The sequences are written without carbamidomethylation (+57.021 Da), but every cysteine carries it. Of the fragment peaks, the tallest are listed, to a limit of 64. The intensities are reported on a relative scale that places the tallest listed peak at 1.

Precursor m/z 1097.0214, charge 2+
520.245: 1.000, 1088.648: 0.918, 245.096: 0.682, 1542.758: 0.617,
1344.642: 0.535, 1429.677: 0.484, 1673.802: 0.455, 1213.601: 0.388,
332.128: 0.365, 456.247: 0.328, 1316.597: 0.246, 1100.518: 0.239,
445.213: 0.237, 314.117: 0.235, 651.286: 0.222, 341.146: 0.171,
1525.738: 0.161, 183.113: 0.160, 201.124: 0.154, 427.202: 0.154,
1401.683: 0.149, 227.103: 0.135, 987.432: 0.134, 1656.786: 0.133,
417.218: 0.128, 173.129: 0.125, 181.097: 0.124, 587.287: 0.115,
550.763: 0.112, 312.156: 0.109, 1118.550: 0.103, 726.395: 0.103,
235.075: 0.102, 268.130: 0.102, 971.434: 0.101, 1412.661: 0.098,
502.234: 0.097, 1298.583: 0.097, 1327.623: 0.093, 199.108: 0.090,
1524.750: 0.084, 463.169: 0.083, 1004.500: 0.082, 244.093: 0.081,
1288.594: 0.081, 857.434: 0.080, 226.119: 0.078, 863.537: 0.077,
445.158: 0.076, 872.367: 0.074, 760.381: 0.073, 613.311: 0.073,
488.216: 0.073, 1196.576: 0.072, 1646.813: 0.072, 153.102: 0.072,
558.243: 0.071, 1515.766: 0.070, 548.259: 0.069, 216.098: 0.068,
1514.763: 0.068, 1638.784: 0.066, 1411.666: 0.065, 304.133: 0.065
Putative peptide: no peptide assigned
Precursor neutral mass: 2192.028 Da

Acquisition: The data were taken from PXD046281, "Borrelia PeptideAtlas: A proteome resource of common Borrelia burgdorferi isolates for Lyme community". The biological material was derived from Borreliella burgdorferi. Sample conditions: run type: fraction series; strain: B31-5A4; extract: total proteome, high pH reversed-phase fractionation; fraction: fraction 7.